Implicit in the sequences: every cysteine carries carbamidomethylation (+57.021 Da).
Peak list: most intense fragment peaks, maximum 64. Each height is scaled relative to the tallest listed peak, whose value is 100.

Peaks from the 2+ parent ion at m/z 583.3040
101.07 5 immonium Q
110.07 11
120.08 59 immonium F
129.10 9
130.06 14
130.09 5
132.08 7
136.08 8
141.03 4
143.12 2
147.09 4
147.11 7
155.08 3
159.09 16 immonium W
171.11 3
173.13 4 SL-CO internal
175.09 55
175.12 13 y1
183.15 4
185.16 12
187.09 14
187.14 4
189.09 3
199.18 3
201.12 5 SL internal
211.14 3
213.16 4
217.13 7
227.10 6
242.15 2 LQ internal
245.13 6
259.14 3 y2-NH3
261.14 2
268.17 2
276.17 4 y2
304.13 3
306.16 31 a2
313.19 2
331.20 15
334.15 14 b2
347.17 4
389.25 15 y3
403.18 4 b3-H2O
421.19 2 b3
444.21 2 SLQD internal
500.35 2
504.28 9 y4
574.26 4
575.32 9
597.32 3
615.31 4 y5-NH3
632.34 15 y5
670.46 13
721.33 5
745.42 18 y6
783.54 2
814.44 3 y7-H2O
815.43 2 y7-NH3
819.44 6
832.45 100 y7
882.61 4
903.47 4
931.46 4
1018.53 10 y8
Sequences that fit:
1. FWSLQDLTR	0.99
PTMs: none | Chemical formula: C54H80N14O15 | Intensity explained: 55% | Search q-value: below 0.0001 | Protein match: Ras-responsive element-binding protein 1 (RREB1, Q92766) | Residues: 1521-1529
Likely interfering peptide: SESNRFPLPFPFPSK (3+, m/z 583.97): y1 147.11, y3 331.20, b5 574.26, y5 575.32, b8 931.46

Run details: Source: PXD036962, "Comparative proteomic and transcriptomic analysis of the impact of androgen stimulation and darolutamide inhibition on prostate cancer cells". Origin (species): Homo sapiens. Conditions of this sample: strain: VCaP; material: prostate cancer cell line. Digested with trypsin. Spectra from Q Exactive Plus, fragmentation method HCD.